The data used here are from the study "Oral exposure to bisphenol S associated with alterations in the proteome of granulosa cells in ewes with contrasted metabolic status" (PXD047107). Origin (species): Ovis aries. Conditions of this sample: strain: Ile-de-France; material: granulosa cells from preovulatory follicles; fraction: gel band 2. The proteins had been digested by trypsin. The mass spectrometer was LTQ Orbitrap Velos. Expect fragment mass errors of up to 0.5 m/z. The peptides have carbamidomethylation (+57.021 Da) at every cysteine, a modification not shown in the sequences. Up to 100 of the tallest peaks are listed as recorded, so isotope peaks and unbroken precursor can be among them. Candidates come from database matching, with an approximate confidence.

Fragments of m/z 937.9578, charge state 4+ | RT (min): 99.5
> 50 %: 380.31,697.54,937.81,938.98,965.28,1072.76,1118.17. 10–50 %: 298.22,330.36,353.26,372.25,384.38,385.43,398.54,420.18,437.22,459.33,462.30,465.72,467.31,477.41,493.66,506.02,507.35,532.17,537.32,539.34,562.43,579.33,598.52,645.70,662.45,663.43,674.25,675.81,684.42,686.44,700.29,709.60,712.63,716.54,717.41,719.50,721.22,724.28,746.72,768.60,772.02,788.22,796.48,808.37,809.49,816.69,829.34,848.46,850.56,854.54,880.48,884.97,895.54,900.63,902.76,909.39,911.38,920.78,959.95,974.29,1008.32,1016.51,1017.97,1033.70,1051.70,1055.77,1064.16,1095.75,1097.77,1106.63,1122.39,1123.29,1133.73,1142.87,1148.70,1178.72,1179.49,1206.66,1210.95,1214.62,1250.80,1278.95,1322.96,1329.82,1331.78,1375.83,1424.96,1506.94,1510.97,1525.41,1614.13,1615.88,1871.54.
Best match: TGPAASTLSDGAAAEALVESSEVAVIGFFKDVESDSAK with a sodium ion in place of a proton (+21.982 Da); the site is not settled - 40%
Fragment assignments: y4 420.18; y5 507.35; y8 850.56; y12 1329.82; y19++ 1008.32; y20++ 1072.76; y21++ 1122.39; y22++ 1178.72; y24++ 1278.95; y30+++ 1017.97; y33+++ 1118.17; b5 398.54; b12 1051.70; b16++ 697.54; b17 1506.94; b26++ 1210.95; y7-H2O 717.41; b5-H2O 380.31; b6-H2O 467.31; b9-H2O 768.60; b16-H2O 1375.83; b20-H2O++ 902.76; b24-H2O++ 1095.75